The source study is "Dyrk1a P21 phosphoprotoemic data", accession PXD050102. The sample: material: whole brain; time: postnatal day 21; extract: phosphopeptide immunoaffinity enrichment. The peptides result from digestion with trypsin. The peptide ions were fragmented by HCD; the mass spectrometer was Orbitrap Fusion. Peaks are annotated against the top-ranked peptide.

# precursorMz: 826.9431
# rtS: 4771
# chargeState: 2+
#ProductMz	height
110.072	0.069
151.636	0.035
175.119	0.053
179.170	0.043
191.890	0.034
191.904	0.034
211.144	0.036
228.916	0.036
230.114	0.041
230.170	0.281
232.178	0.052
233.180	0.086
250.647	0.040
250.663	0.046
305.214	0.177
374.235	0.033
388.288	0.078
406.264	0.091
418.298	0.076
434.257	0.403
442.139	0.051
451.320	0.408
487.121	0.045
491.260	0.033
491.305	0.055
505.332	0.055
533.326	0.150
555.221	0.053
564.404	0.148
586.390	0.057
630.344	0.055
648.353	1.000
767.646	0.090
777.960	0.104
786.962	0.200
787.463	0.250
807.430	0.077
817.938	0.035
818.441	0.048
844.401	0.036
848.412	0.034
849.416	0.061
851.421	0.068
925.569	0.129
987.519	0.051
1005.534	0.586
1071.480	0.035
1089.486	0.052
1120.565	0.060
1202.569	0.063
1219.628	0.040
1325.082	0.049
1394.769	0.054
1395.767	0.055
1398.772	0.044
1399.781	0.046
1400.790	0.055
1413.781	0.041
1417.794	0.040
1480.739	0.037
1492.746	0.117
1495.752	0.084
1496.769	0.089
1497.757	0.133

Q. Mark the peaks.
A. 451.320 y1 +K(+304.21), 564.404 y2 +I, 807.430 y3 +Y(+79.97), 1005.534 y5 +PT, 1120.565 y6 +D, 1219.628 y7 +V, 434.257 b1 +(+304.21)-E, 533.326 b2 +V, 648.353 b3 +D, 1089.486 b6 +PTY(+79.97), 1202.569 b7 +I, 987.519 y5-H2O, 630.344 b3-H2O, 1071.480 b6-H2O, 406.264 a1, 505.332 a2, 777.960 parent-H3PO4²⁺, 817.938 parent-H2O²⁺, 442.139 internal-PTY(+79.97), 555.221 internal-PTY(+79.97)I, 305.214 tag ion, 818.441 parent-H2O²⁺ iso1

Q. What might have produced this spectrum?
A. (+304.21)-EVDPTY(+79.97)IK(+304.21)
Match probability: 99%
Alternatives: none

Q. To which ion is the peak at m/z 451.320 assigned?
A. Peak at m/z 451.320, assigned y1: the last residue (K), charge 1+.

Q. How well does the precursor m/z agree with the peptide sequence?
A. The m/z calculates to 826.9432, so the error is -0.2 ppm.